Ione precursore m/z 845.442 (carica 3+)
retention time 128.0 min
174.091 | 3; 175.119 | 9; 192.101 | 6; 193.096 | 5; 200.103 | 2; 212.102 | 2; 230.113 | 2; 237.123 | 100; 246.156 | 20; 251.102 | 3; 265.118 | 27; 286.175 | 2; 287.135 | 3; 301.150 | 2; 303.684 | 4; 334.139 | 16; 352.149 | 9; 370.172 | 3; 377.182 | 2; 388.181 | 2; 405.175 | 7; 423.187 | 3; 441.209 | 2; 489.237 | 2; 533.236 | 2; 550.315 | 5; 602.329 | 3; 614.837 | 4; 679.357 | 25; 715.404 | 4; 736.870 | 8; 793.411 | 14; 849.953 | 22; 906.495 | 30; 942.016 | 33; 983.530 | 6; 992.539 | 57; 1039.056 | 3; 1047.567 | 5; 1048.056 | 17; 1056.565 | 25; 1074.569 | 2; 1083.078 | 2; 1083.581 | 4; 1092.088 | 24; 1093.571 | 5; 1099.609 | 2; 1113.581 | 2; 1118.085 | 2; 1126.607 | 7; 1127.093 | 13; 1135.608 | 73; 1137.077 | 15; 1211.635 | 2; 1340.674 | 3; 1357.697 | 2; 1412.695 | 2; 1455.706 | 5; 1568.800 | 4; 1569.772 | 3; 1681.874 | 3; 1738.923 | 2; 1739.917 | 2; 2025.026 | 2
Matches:
- TYSAQTALLIDEEVRELLNEAR	0.99
Matched intensity: 90%; Backbone bonds with an ion: 17 of 21; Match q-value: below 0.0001; Protein: ATP-dependent zinc metalloprotease FtsH (ftsH, A0AAX1K1F0); Position in protein: 566-587; Organism: Streptococcus mutans; Stretches of unproven order: T1-Y2, V14-E16, N19-E20
Labelled peaks: 175.119 = y1, 246.156 = y2, 489.237 = y4, 602.329 = y5, 715.404 = y6, 1099.609 = y9, 550.315 = y9(2+), 614.837 = y10(2+), 1357.697 = y11, 679.357 = y11(2+), 736.870 = y12(2+), 793.411 = y13(2+), 849.953 = y14(2+), 906.495 = y15(2+), 942.016 = y16(2+), 992.539 = y17(2+), 1056.565 = y18(2+), 1092.088 = y19(2+), 1135.608 = y20(2+), 265.118 = b2, 352.149 = b3, 423.187 = b4, 983.530 = y8-NH3, 1211.635 = y10-NH3, 1340.674 = y11-NH3, 1455.706 = y12-NH3, 1568.800 = y13-NH3, 1681.874 = y14-NH3, 1047.567 = y18-H2O(2+), 1048.056 = y18-NH3(2+), 1083.078 = y19-H2O(2+), 1083.581 = y19-NH3(2+), 1126.607 = y20-H2O(2+), 1127.093 = y20-NH3(2+), 334.139 = b3-H2O, 405.175 = b4-H2O, 533.236 = b5-H2O, 237.123 = a2, 200.103 = int(AQ), 212.102 = int(QT-H2O), 230.113 = int(QT), 251.102 = int(YS), 286.175 = int(TAL), 287.135 = int(SAQ), 301.150 = int(AQT), 388.181 = int(SAQT)

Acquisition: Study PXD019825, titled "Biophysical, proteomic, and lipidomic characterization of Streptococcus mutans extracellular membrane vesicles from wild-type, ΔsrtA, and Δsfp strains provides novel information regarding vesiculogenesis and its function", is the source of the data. Species of origin: Streptococcus mutans serotype C. Conditions of this sample: material: cytoplasmic membrane; medium: Terleckyj defined medium; genotype: wild type. Proteins were proteolysed with trypsin. Source instrument: Q Exactive HF.